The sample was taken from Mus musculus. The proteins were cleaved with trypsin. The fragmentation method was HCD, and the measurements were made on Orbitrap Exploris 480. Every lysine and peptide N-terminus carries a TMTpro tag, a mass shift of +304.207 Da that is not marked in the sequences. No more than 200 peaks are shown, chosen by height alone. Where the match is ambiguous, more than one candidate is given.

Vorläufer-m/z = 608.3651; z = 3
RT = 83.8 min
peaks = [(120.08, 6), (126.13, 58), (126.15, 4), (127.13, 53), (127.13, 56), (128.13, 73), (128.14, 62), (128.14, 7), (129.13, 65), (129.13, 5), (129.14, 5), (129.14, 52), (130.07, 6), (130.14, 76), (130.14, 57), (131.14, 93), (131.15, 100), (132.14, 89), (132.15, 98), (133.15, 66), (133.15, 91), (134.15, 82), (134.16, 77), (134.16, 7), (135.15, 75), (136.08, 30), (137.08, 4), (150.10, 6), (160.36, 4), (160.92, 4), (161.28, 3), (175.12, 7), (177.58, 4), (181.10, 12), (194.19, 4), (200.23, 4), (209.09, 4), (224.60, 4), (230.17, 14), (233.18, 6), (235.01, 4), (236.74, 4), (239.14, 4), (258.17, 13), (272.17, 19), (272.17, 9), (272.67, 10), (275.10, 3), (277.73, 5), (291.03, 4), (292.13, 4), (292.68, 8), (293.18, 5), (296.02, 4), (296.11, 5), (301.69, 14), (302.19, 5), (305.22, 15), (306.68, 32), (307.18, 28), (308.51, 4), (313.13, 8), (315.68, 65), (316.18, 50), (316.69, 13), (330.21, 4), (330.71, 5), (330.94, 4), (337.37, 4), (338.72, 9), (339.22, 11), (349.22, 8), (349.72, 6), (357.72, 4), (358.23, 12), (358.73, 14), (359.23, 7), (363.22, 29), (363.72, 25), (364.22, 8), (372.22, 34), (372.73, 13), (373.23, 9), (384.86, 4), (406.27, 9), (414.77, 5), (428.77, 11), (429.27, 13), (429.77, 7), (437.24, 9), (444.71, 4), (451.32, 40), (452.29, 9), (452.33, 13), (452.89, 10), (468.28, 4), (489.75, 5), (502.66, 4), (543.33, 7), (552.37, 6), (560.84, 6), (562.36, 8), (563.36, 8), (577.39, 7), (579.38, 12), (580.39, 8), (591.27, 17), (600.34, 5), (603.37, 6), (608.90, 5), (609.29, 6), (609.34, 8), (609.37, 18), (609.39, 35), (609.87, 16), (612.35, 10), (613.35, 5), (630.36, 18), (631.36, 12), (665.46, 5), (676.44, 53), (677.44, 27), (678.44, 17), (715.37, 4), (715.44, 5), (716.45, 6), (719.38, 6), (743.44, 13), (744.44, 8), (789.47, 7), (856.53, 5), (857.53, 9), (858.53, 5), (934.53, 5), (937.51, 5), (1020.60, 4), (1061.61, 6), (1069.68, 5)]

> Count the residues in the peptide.
10 residues in total.

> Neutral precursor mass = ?
The m/z less the proton mass (1.00728), all multiplied by 3, is 1822.073 Da.

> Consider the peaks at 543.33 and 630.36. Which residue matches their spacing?
The gap is 87.03, which matches serine (S), residue mass 87.03.

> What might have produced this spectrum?
THSLLYQPQK
Chance of being right: 99%
Other possibilities: n/a

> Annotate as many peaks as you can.
126.13,tag reporter
127.13,tag reporter
127.13,tag reporter
128.13,tag reporter
128.14,tag reporter
128.14,tag reporter
129.13,tag reporter
129.13,tag reporter
129.14,tag reporter
129.14,tag reporter
130.14,tag reporter
130.14,tag reporter
131.14,tag reporter
131.15,tag reporter
132.14,tag reporter
132.15,tag reporter
133.15,tag reporter
133.15,tag reporter
134.15,tag reporter
134.16,tag reporter
134.16,tag reporter
135.15,tag reporter
136.08,immonium Y
137.08,immonium Y 13C
272.17,b2 2+
272.67,b2 2+ 13C
292.13,int YQ
305.22,intact tag
306.68,b3-H2O 2+
315.68,b3 2+
316.18,b3 2+ 13C
316.69,b3 2+ 13C2
330.21,y3-NH3 2+
338.72,y3 2+
363.22,b4-H2O 2+
363.72,b4-H2O 2+ 13C
364.22,b4-H2O 2+ 13C2
372.22,b4 2+
372.73,b4 2+ 13C
373.23,b4 2+ 13C2
406.27,b1
428.77,b5 2+
451.32,y1
452.33,y1 13C
543.33,b2
562.36,y2-NH3
579.38,y2
580.39,y2 13C
612.35,b3-H2O
613.35,b3-H2O 13C
630.36,b3
631.36,b3 13C
676.44,y3
677.44,y3 13C
678.44,y3 13C2
715.44,a4
743.44,b4
744.44,b4 13C
856.53,b5

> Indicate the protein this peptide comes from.
Adhesion G protein-coupled receptor L2 (Adgrl2, Q8JZZ7), residues 1360 to 1369.